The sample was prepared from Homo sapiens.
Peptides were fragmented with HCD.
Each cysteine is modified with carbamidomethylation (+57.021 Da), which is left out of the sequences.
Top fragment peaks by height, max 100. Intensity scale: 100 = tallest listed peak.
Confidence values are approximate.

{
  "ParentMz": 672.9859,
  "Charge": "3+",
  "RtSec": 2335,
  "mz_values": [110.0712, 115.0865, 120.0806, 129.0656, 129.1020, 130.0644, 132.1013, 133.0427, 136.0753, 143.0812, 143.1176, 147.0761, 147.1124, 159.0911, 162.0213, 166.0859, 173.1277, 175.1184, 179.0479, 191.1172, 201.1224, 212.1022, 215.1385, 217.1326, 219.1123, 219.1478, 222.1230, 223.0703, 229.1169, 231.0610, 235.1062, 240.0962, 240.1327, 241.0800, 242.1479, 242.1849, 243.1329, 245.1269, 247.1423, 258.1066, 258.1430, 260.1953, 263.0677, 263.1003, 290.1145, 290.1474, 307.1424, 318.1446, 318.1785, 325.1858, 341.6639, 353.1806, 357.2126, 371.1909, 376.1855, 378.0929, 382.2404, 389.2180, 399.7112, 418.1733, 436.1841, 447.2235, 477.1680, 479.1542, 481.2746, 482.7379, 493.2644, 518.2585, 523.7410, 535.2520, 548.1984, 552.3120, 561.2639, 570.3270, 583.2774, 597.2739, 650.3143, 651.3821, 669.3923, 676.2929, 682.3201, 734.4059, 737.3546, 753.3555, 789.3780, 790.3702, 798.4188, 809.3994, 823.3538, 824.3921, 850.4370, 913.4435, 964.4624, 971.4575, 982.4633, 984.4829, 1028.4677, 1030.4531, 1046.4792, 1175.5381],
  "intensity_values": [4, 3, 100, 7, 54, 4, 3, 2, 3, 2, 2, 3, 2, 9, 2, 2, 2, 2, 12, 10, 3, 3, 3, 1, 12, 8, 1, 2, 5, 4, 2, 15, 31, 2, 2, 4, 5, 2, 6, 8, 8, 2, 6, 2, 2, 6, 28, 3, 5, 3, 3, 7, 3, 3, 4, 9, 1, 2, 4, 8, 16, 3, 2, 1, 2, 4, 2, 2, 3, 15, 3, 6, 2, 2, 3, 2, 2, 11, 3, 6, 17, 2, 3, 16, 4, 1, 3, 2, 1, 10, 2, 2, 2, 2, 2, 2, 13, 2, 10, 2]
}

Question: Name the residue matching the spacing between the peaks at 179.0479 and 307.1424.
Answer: A gap of 128.0945 fits lysine (K), residue mass 128.0950.

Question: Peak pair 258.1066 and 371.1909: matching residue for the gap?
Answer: Measured gap 113.0843 versus residue mass 113.0841: a match to leucine or isoleucine (L/I).

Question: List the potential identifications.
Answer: {"EQLKAVM(ox)DDFAAFVEKC": "99%"}

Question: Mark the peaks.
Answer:
179.0479	y1
307.1424	y2
436.1841	y3
535.2520	y4
682.3201	y5
341.6639	y5++
753.3555	y6
824.3921	y7
971.4575	y8
258.1066	b2
371.1909	b3
570.3270	b5
669.3923	b6
1046.4792	b9
523.7410	b9++
597.2739	b10++
290.1145	y2-NH3
418.1733	y3-H2O
240.0962	b2-H2O
241.0800	b2-NH3
353.1806	b3-H2O
481.2746	b4-H2O
552.3120	b5-H2O
651.3821	b6-H2O
798.4188	b7-H2O
399.7112	b7-H2O++
913.4435	b8-H2O
1028.4677	b9-H2O
1175.5381	b10-H2O
115.0865	internal AA-CO
143.0812	internal AA
191.1172	internal FA-CO
201.1224	internal VE-CO
219.1123	internal FA
219.1478	internal FV-CO
229.1169	internal VE
231.0610	internal DD
235.1062	internal DF-CO
240.1327	internal EK-H2O
242.1479	internal QL
242.1849	internal LK
247.1423	internal FV
258.1430	internal EK
263.0677	internal M(ox)D
263.1003	internal DF
290.1474	internal FAA
318.1446	internal AVM(ox)
318.1785	internal AFV
357.2126	internal VEK
376.1855	internal FVE
378.0929	internal M(ox)DD
389.2180	internal AAFV
447.2235	internal AFVE
120.0806	F immonium
133.0427	C(cam) immonium